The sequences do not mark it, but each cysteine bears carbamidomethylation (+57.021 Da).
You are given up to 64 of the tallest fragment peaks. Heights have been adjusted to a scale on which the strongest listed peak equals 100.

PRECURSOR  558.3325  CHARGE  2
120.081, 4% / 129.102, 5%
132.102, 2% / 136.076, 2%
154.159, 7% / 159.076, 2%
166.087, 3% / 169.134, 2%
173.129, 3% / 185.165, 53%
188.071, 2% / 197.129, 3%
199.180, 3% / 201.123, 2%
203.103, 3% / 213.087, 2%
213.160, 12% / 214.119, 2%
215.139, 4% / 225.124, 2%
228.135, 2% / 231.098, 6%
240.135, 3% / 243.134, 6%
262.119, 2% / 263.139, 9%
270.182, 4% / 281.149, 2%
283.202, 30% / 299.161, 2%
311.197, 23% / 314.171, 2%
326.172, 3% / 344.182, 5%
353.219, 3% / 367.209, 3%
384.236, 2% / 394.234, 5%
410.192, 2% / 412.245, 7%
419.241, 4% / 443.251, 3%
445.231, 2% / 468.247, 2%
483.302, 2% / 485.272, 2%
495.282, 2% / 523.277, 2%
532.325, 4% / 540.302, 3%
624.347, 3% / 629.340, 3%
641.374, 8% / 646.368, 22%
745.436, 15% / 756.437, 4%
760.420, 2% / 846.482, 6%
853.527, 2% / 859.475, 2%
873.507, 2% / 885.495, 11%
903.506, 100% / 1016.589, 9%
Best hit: VIGTVNLRPF (0.99)
Modified residues: none | Elemental formula: C52H86N14O13 | Monoisotopic mass: 1114.6499 Da | Explained intensity: 63% | Bond coverage: 9 of 9 | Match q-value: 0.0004 | Source protein: Ras GTPase-activating protein-binding protein gtbp-1 (gtbp-1, Q21351) | Location: 111-120 | Species: Caenorhabditis elegans | Order not shown by the fragments: none
Fragment annotation:
* 903.506 = y8
* 185.165 = a2
* 646.368 = y5
* 745.436 = y6
* 213.160 = b2
* 885.495 = y8-H2O
* 1016.589 = y9
* 263.139 = y2
* 846.482 = y7
* 532.325 = y4
* 419.241 = y3
* 120.081 = F immonium
* 270.182 = b3
* 443.251 = y8-H2O^2
* 353.219 = b4-H2O
* 629.340 = y5-NH3
* 166.087 = y1
* 173.129 = internal-TV-CO
* 214.119 = internal-VN
* 228.135 = internal-NL
* 159.076 = internal-GT
* 483.302 = internal-VNLR
* 201.123 = internal-TV
* 853.527 = b8
* 384.236 = internal-NLR

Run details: Origin (species): Caenorhabditis elegans. Sample conditions: strain: syp-4::ha(ie29); gfp::cosa-1(meIs8); genotype: HA-tagged SYP-4, GFP-tagged COSA-1; material: meiotic nuclei from germline; time: young adult (48 hours after L1); medium: peptone-enriched nematode growth medium with E. coli OP50; treatment: bait: anti-HA antibody (SYP-4::HA); extract: anti-HA immunoprecipitation, in-gel digestion. The digest was prepared with chymotrypsin.